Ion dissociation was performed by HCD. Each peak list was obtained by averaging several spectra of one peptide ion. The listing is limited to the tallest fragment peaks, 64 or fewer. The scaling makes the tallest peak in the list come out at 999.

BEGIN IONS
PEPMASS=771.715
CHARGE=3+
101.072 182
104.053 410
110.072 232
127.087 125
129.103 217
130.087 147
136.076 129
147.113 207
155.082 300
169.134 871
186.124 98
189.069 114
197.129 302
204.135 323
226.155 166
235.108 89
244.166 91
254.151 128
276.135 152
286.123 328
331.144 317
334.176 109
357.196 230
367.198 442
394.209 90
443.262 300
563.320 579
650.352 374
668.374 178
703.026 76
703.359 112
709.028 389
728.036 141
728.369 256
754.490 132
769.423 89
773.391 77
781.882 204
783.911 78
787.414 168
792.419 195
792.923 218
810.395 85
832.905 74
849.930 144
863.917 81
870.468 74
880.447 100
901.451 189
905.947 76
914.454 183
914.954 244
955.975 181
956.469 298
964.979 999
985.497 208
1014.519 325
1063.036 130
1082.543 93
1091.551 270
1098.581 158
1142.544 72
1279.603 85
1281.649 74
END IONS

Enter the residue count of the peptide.
Number of residues: 21.

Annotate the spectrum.
964.979 y17++ | 169.134 int(PV-CO) | 563.320 y5 | 367.198 y3 | 104.053 imm. M | 709.028 y19+++ | 650.352 y6 | 286.123 b3 | 204.135 y2 | 197.129 int(PV) | 155.082 int(GP) | 956.469 y17-NH3++ | 1091.551 y20++ | 728.369 y20+++ M+1 | 914.954 y16++ M+1 | 110.072 imm. H | 792.923 y14++ M+1 | 129.103 y1-H2O | 147.113 y1 | 792.419 y14++ | 901.451 y8 | 914.454 y16++ | 955.975 y17-H2O++ | 787.414 y7 | 130.087 y1-NH3 | 849.930 y15++ | 728.036 y20+++ | 1063.036 y19++ | 136.076 imm. Y | 254.151 int(GPV) | 127.087 int(GP-CO) | 189.069 b2 | 186.124 y2-H2O | 1082.543 y20-H2O++ | 394.209 y7++ | 783.911 y14-NH3++ | 905.947 y16-NH3++

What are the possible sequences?
MGPVTEDERNGLINHSPVYGK
Confidence in the match: 99%